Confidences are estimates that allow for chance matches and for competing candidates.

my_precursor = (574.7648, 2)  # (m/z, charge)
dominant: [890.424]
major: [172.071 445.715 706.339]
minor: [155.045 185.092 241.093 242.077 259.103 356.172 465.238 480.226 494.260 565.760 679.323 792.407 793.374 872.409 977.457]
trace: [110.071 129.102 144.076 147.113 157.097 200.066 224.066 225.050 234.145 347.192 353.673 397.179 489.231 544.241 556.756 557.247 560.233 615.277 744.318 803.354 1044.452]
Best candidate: NGSPSPDFAEK (confidence 99%)
Mods: none | Calculated mass: 1147.5146 Da | Mass error: +0.4 ppm | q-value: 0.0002 | Precursor neutral mass: 1147.515 Da | Order taken from the database: N1-G2, P6-D7, A9-E10
Peaks accounted for:
* 129.10 = y1-H2O
* 144.08 = a2
* 147.11 = y1
* 155.05 = b2-NH3
* 157.10 = internal-SP-CO
* 172.07 = b2
* 185.09 = internal-SP
* 241.09 = b3-H2O
* 242.08 = b3-NH3
* 259.10 = b3
* 347.19 = y3
* 353.67 = y6 2+
* 445.72 = y8 2+
* 480.23 = y9-H2O 2+
* 489.23 = y9 2+
* 494.26 = y4
* 544.24 = internal-PSPDF
* 560.23 = internal-PDFAE
* 565.76 = precursor-H2O 2+
* 615.28 = internal-PSPDFA
* 706.34 = y6
* 793.37 = y7
* 872.41 = y8-H2O
* 890.42 = y8
* 977.46 = y9

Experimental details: The sample: run type: standard; material: synthetic tryptic peptide pool. Measured on Orbitrap Fusion ETD (HCD). Sample: chemically synthesised peptides.